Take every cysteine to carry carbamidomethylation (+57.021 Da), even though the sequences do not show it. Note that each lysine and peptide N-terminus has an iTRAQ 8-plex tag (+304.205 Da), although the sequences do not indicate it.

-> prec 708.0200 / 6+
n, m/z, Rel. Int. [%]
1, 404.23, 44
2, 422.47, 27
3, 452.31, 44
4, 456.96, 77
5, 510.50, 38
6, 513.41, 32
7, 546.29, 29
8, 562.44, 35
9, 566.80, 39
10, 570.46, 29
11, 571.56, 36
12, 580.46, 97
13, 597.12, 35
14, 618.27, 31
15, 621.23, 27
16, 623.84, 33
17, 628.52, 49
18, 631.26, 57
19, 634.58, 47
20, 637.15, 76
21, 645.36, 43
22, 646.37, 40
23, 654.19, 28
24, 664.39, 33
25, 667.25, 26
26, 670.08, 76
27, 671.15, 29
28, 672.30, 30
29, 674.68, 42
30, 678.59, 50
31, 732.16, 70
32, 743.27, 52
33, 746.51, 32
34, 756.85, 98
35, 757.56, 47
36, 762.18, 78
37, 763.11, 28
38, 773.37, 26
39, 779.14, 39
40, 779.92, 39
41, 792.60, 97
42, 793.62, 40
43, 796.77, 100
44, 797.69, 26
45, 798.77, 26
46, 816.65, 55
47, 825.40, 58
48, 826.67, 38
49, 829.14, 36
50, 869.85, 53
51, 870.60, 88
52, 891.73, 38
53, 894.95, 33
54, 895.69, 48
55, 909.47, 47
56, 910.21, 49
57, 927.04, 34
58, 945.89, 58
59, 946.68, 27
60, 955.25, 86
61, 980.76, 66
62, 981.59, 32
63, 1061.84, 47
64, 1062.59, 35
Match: FQSSAVM[+15.9949]ALQEACESYLVGLFEDTNLCAIH[+15.9949]AK [35%]
Fragment annotation: 580.46 = b2, 825.40 = b5, 452.31 = b1, 667.25 = b3

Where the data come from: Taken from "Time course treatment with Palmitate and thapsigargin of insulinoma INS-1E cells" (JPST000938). Sample species: Rattus rattus. Sample conditions: material: INS-1E insulinoma cells; strain: INS-1E. For digestion, trypsin was used. Acquisition: CID on LTQ Orbitrap Velos. Expect fragment mass errors of up to 0.5 m/z.